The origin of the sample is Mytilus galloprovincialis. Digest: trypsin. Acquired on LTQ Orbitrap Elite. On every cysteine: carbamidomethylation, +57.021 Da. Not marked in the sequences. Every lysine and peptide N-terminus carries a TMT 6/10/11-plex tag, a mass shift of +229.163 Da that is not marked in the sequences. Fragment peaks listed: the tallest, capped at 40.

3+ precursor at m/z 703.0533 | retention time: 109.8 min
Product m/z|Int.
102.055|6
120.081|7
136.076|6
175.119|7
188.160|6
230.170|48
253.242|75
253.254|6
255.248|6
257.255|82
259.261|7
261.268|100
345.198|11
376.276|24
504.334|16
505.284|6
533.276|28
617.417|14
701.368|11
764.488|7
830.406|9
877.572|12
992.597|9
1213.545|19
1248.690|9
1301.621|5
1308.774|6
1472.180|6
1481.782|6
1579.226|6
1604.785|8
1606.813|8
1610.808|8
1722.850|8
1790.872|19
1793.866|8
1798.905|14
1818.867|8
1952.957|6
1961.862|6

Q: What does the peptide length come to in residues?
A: Residues: 14.

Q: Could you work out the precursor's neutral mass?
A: 2106.138 Da, obtained as 3 × (m/z − 1.00728).

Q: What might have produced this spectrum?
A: DSTPAEREDLFIQK
Estimated probability: 0.99

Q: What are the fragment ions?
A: whole tag = 230.170; b3 = 533.276; y1 = 376.276; b9-NH3 = 1213.545; y2 = 504.334; y3 = 617.417; y5 = 877.572; b1 = 345.198; b5 = 701.368; y6 = 992.597; b6 = 830.406; y4 = 764.488; Imm-F = 120.081; Imm-E = 102.055; a3 = 505.284

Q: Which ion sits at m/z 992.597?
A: The peak at m/z 992.597 comes from y6, that is, the last 6 residues (DLFIQK), charge 1+.

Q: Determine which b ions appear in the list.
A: b1, b3, b5 and b6.

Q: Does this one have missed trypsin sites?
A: n = 1; after R7.